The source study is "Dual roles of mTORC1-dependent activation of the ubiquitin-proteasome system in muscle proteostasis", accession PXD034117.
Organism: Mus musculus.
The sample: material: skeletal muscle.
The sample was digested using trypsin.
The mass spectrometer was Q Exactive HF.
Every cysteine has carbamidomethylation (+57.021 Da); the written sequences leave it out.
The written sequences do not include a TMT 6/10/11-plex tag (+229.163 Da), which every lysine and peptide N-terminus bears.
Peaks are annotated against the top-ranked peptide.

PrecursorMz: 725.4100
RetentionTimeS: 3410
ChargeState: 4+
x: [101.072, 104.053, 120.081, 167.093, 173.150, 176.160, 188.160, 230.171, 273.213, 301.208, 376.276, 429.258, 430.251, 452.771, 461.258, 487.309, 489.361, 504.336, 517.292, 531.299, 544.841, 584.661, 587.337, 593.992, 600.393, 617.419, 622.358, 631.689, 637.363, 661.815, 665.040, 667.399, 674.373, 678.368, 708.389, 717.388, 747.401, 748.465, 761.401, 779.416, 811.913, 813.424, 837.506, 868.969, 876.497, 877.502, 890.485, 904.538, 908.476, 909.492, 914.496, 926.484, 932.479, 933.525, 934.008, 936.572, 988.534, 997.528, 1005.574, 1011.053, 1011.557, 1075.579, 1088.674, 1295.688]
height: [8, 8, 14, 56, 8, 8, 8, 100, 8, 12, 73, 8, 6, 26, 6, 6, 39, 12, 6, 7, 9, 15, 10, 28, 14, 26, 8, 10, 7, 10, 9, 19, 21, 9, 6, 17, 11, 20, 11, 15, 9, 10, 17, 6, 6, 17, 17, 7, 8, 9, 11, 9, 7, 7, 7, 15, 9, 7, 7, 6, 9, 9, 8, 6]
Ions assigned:
| m/z | ion |
|---|---|
| 376.276 | y1 |
| 489.361 | y2 |
| 617.419 | y3 |
| 748.465 | y4 |
| 877.502 | y5 |
| 301.208 | b1 |
| 904.538 | b4 |
| 452.771 | b4²⁺ |
| 517.292 | b5²⁺ |
| 890.485 | b9²⁺ |
| 593.992 | b9³⁺ |
| 631.689 | b10³⁺ |
| 1011.053 | b11²⁺ |
| 674.373 | b11³⁺ |
| 1075.579 | b12²⁺ |
| 717.388 | b12³⁺ |
| 600.393 | y3-NH3 |
| 430.251 | y5-H2O²⁺ |
| 988.534 | y6-NH3 |
| 273.213 | a1 |
| 487.309 | internal-EK |
| 101.072 | immonium Q |
| 104.053 | immonium M |
| 230.171 | intact tag |
| 1011.557 | b11²⁺ iso1 |
Best hit: AMKDEEKMELQEMQLK with an M+1 precursor [0.90]
Elemental formula: C114[13C]16H221N25[15N]4O37S3 | Monoisotopic mass: 2896.5883 Da | Intensity explained: 55% | Bonds covered: 10 of 15 | Residues the ladder does not order: M2-D4, E6-E9